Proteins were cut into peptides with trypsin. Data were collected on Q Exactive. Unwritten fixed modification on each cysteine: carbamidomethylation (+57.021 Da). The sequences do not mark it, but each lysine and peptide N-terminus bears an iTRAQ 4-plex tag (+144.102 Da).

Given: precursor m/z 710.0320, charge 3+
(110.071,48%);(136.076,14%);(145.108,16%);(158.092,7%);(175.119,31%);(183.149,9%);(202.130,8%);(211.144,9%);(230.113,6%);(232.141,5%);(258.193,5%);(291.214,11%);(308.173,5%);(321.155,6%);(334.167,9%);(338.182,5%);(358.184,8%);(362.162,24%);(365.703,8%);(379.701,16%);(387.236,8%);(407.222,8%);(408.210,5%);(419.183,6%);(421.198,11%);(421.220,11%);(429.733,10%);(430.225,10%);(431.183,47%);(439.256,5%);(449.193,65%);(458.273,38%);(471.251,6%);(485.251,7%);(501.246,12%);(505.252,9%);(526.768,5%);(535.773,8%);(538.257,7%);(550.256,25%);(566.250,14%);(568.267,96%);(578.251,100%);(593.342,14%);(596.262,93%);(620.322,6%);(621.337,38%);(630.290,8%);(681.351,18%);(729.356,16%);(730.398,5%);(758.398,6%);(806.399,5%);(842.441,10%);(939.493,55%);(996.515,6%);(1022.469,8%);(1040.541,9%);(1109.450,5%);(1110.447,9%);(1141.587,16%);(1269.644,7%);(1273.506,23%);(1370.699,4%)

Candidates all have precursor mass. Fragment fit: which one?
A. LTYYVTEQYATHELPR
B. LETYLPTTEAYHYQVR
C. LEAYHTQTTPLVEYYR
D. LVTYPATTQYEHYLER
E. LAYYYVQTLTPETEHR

The answer is C.

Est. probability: 99%
Peaks accounted for: 110.07: immonium H | 136.08: immonium Y | 145.11: tag ion | 158.09: y1-NH3 | 175.12: y1 | 258.19: b1 | 321.16: y2-NH3 | 338.18: y2 | 379.70: b5++ | 387.24: b2 | 421.22: b6-H2O++ | 430.23: b6++ | 439.26: internal PLVE | 458.27: b3 | 485.25: b7-H2O++ | 501.25: y3 | 535.77: b8-H2O++ | 593.34: a4 | 621.34: b4 | 630.29: y4 | 729.36: y5 | 730.40: a5 | 758.40: b5 | 842.44: y6 | 939.49: y7 | 1040.54: y8 | 1141.59: y9 | 1269.64: y10 | 1370.70: y11